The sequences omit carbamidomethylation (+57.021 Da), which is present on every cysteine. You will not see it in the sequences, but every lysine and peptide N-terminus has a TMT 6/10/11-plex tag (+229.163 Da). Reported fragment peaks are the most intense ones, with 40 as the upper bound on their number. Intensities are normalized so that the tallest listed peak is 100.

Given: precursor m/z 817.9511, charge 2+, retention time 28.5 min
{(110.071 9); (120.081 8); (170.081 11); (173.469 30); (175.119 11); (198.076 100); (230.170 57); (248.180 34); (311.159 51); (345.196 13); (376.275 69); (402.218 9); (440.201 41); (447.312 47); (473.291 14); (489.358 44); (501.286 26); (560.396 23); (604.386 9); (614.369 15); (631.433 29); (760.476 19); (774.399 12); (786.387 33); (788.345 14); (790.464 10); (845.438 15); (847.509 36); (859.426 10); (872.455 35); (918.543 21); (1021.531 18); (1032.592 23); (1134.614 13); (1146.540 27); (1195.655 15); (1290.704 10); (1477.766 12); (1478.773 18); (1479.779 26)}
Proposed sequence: DGVICAWDLK - 99%
Modifications: only the fixed ones | Elemental formula: C68[13C]8H121N15[15N]2O20S | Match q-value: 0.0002
What each peak is: intact tag (230.170), b1 (345.196), y1 (376.275), b2 (402.218), a3 (473.291), y2 (489.358), b3 (501.286), y3 (604.386), b4 (614.369), b5 (774.399), y4 (790.464), b6 (845.438), y6 (1021.531), y7 (1134.614), b8 (1146.540), y9 (1290.704)

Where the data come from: Sample source (organism): Thermochaetoides thermophila. Recorded for this sample: strain: CGMCC 3.17990; material: mycelium; medium: CCM medium; time: 3 days growth; temperature: 30, 50 and 55 °C mixed in one TMT set; fraction: 3. The digesting enzyme was trypsin. Acquisition: HCD on Q Exactive Plus.